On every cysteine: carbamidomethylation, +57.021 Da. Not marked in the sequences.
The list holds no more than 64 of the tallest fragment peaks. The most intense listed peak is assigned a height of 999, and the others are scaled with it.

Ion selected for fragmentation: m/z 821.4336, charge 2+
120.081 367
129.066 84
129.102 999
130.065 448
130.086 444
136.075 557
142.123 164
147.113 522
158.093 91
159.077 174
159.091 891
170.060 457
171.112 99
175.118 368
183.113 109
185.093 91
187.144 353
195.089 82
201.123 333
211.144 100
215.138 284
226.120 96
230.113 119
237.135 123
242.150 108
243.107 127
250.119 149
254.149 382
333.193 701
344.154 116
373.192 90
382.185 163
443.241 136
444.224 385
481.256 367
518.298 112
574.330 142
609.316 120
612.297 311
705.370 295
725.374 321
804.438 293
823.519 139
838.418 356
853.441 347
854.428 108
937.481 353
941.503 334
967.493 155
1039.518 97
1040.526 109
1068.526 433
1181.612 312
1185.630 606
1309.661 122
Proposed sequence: LTGANPFHVMIQWK
Assignment confidence: 99%
Not ruled out: n/a
Mods: none; Formula: C77H116N20O18S; Calculated mass: 1640.8497 Da; Explained intensity: 72%; Bonds covered: 9 of 13; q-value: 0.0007; Order taken from the database: L1-T2, G3-N5, P6-F7
Interpreted peaks:
- immonium F, 120.081
- int GA, 129.066
- y_1-18, 129.102
- y_1-17, 130.086
- y_1, 147.113
- int TG, 159.077
- immonium W, 159.091
- a_2, 187.144
- b_2, 215.138
- int TGA, 230.113
- int HV, 237.135
- int IQ, 242.150
- int GAN, 243.107
- b_3-18, 254.149
- y_2, 333.193
- int TGAN, 344.154
- int MIQ, 373.192
- int PFH, 382.185
- y_3-18, 443.241
- y_3-17, 444.224
- int PFHV, 481.256
- y_4, 574.330
- int PFHVM, 612.297
- y_5, 705.370
- int PFHVMI, 725.374
- y_6, 804.438
- b_8, 838.418
- b_9, 937.481
- y_7, 941.503
- a_10, 1040.526
- b_10, 1068.526
- b_11, 1181.612
- y_9, 1185.630
- b_12, 1309.661

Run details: Sample origin: Hyphomicrobium sp. MC8b. Digestion: trypsin. The data come from Q Exactive HF.